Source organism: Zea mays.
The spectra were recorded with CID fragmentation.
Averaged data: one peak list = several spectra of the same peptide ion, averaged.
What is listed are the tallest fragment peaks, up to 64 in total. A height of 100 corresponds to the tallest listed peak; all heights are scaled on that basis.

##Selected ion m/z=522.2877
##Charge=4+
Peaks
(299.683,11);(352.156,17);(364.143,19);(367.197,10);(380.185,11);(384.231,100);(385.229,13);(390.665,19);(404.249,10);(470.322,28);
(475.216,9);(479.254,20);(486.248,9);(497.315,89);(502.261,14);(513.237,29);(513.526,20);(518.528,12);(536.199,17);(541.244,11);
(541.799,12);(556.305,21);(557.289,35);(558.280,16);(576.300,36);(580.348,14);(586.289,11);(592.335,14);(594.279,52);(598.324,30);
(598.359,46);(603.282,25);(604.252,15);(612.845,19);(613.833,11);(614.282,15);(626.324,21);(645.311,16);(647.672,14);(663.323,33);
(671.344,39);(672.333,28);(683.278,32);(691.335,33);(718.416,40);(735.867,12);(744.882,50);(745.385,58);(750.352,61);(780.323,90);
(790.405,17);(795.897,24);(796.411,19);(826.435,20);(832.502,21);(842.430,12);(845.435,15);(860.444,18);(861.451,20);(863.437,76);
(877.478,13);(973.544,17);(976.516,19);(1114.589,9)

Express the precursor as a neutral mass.
Neutral mass = 4 × (m/z − 1.00728) = 2085.122 Da.

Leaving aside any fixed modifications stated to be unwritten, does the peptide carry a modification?
No, none to report.

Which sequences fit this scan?
RLNLTFDLHILSSGDKEK, very strong

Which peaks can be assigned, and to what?
299.683: b(5)^2+; 364.143: internal TFD; 367.197: b(3)-NH3; 384.231: b(3); 385.229: b(3) iso1; 404.249: y(3); 479.254: internal DLHI; 497.315: b(4); 513.237: internal FDLH; 557.289: y(10)^2+; 558.280: y(5)-H2O; 576.300: y(5); 580.348: b(5)-H2O; 598.359: b(5); 613.833: y(11)^2+; 645.311: y(6)-H2O; 663.323: y(6); 671.344: y(12)^2+; 735.867: y(13)-H2O^2+; 744.882: y(13)^2+; 745.385: y(13)^2+ iso1; 750.352: y(7); 842.430: b(7)-H2O; 845.435: y(8)-H2O; 860.444: b(7); 861.451: b(7) iso1; 863.437: y(8); 973.544: b(8); 976.516: y(9)

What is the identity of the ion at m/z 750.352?
At m/z 750.352 the ion is y(7), which denotes the last 7 residues (SSGDKEK), charge 1+.